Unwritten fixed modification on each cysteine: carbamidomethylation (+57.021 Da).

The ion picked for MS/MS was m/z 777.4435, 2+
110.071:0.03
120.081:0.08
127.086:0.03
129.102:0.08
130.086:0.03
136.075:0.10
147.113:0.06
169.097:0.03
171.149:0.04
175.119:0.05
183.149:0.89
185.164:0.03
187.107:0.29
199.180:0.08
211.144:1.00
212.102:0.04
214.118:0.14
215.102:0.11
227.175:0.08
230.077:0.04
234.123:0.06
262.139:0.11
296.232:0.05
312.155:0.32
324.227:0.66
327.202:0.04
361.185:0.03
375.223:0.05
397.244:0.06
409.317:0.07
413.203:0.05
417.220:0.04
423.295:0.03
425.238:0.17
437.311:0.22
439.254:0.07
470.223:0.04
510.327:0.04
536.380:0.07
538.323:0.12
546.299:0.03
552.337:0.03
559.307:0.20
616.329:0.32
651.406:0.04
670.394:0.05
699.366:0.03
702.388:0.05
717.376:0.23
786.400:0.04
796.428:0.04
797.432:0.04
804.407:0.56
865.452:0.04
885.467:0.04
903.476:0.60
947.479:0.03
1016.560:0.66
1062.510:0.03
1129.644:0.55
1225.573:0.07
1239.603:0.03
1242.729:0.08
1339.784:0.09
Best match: DVPIIIVSTGPSLDK (prob. 0.99)
Modified residues: none
Explained intensity: 85%
Bond coverage: 12 of 14
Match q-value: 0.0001
Source protein: 6-hydroxymethylpterin diphosphokinase MptE-like domain-containing protein (Cthe_2233, A3DHK6)
Residues: 226-240
Organism: Acetivibrio thermocellus
Neutral mass: 1552.872 Da
Stretches of unproven order: D1-V2, P11-S12
Ions assigned: 129.102 y1-H2O+; 130.086 y1-NH3+; 147.113 y1+; 183.149 internal PI-CO; 187.107 a2+; 199.180 internal II-CO; 211.144 internal PI; 215.102 b2+; 227.175 internal II; 262.139 y2+; 312.155 b3+; 324.227 internal PII; 375.223 y3+; 397.244 a4+; 413.203 internal PSLD; 423.295 internal VPII; 425.238 b4+; 437.311 internal PIII; 510.327 a5+; 536.380 internal PIIIV; 538.323 b5+; 559.307 y5+; 616.329 y6+; 651.406 b6+; 670.394 y13++; 699.366 y7-H2O+; 717.376 y7+; 786.400 y8-H2O+; 804.407 y8+; 885.467 y9-H2O+; 903.476 y9+; 1016.560 y10+; 1129.644 y11+; 1242.729 y12+; 1339.784 y13+

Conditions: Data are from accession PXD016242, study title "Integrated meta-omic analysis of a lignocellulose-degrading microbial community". Sample details: organism: SEM1b microbial consortium (Ruminiclostridium thermocellum, Coprothermobacter proteolyticus, Methanothermobacter thermautotrophicus and others); material: cells from culture; medium: spruce cellulose medium; time: 18 h. Proteins were subjected to digestion with trypsin. Instrument: Q Exactive (fragmentation by HCD).